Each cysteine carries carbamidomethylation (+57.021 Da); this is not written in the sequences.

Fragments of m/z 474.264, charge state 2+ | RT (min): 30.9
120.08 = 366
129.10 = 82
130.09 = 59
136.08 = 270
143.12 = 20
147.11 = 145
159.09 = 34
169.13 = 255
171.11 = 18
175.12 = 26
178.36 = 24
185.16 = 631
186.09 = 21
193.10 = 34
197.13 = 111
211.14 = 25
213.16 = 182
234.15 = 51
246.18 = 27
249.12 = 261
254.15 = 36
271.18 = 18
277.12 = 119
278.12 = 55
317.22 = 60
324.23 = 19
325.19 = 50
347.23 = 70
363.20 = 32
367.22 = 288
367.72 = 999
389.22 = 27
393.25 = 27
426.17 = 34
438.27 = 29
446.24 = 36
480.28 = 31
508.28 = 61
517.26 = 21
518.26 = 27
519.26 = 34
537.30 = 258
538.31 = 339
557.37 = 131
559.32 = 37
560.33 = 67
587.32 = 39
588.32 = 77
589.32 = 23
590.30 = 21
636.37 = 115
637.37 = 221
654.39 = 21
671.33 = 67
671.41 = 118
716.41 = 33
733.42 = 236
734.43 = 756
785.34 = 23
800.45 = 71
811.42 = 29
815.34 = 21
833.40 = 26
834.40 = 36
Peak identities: 147.11: y1 +K | 234.15: y2 +S | 347.23: y3 +L | 557.37: y5 +PI | 671.41: y6 +N | 800.45: y7 +E | 277.12: b2 +FE | 129.10: y1-H2O | 130.09: y1-NH3 | 654.39: y6-NH3 | 249.12: a2 | 120.08: imm(F)
Candidate: FENPILSK (prob. 99%)
Elemental formula: C44H70N10O13 | Calculated mass: 946.5124 Da | Bonds covered: 6 of 7 | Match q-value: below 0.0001 | Precursor neutral mass: 946.513 Da
Probably co-isolated: LVPVGYGIK/2 at m/z 473.29, with 213.16: b2 | 317.22: y3 | 480.28: y4 | 537.30: y5 | 636.37: y6 | 733.42: y7

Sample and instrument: Species of origin: Arabidopsis thaliana. Total protein from 11-day-old whole seedlings, chloroform-methanol precipitation, urea lysis, DTT/iodoacetamide, overnight tryptic digestion, C18 desalting; label-free LC-MS/MS on an Orbitrap Fusion Lumos. Proteins were proteolysed with trypsin. Measured on Orbitrap Fusion Lumos (HCD).